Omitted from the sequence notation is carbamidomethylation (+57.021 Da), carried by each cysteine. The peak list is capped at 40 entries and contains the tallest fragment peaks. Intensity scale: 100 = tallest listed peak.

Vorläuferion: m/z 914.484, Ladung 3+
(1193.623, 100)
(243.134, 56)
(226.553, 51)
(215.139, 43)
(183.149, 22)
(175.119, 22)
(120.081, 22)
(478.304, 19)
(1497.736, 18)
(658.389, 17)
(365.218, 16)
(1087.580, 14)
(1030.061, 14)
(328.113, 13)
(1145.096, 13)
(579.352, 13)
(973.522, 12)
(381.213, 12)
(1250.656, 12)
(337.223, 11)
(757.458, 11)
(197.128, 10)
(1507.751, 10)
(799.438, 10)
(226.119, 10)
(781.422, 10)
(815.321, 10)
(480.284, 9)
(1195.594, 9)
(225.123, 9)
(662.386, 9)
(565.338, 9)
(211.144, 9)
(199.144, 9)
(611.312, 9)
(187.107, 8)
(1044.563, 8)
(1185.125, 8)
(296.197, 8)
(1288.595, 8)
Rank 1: ELLPDDIELNRELFESAVALIADR 90%
Mods: none
Matched intensity: 56%
Bond coverage: 10 of 23
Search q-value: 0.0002
From protein: Uncharacterized stress-induced protein (Ferpe_1961, H9UER6)
Protein positions: 192-215
Observed mass: 2740.430 Da
Residues whose order the peaks leave open: E1-L2, E8-F14, E15-A17, A19-D23
Explained peaks: 120.08 -> immonium F, 175.12 -> y1, 183.15 -> int. LP-CO, 211.14 -> int. LP, 215.14 -> a2, 225.12 -> b2-H2O, 243.13 -> b2, 328.11 -> int. PDD, 658.39 -> y6, 757.46 -> y7, 973.52 -> y17++, 1030.06 -> y18++, 1044.56 -> y10, 1087.58 -> y19++, 1145.10 -> y20++, 1193.62 -> y21++

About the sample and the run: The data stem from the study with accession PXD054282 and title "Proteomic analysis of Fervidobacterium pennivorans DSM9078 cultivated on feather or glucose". The sample under study is from Fervidobacterium pennivorans DSM 9078. The sample: strain: DSM 9078; genome: CP003260. Proteins were cut into peptides with trypsin. Instrument | Orbitrap Exploris 480.